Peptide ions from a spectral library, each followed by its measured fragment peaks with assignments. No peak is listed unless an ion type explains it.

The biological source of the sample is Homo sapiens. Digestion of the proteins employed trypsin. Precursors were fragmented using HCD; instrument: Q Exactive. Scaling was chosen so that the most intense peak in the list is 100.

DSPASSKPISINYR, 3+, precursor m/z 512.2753
136.078 42 imm Y
175.074 44 a2
175.122 19 y1
203.068 13 b2
338.191 12 y2
343.168 13 int(SPAS)
431.749 16 y7^2+
444.919 49 y12^3+
452.233 13 y3
565.309 13 y4
582.833 22 y10^2+
618.344 31 y11^2+
652.350 48 y5
666.872 18 y12^2+
748.385 11 y6-NH3
752.377 14 b8-H2O
862.488 100 y7
Posterior probability: 0.99

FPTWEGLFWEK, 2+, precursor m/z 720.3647
102.056 14 imm E
120.082 100 imm F
129.104 29 y1-H2O
130.088 23 y1-NH3
143.120 9 int(GL-CO)
147.115 38 y1
159.094 46 imm W
171.115 32 int(GL)
181.101 7 int(PT-H2O)
199.110 35 int(PT)
217.137 60 a2
245.132 45 b2
258.148 23 y2-H2O
276.159 22 y2
316.135 12 int(WE)
318.183 7 a3
334.159 10 int(FW)
346.180 20 b3
385.191 6 int(PTW)
462.242 39 y3
486.244 9 int(WEGL)
514.238 15 int(PTWE)
609.309 29 y4
646.831 38 y10^2+
647.332 42 y10^2+ 13C
684.342 8 int(PTWEGL)
779.415 58 y6
908.463 51 y7
1094.549 62 y8
1195.602 66 y9
1292.636 10 y10
1293.615 11 b10
Posterior probability: 0.99

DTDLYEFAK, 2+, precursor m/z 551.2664
84.045 14 imm E-H2O
84.082 20 imm K-NH3
86.098 100 imm L/I
88.040 9 a1
102.056 17 imm E
120.082 41 imm F
129.104 40 y1-H2O
130.087 12 y1-NH3
136.077 15 imm Y
147.115 31 y1
189.090 21 a2
199.073 10 b2-H2O
201.126 21 y2-NH3
217.085 11 b2
218.151 7 y2
229.122 11 int(DL)
314.099 9 b3-H2O
332.106 6 b3
365.228 9 y3
494.262 6 y4
542.753 6 precursor-NH3^2+
657.331 14 y5
770.422 8 y6
885.448 10 y7
Posterior probability: 0.99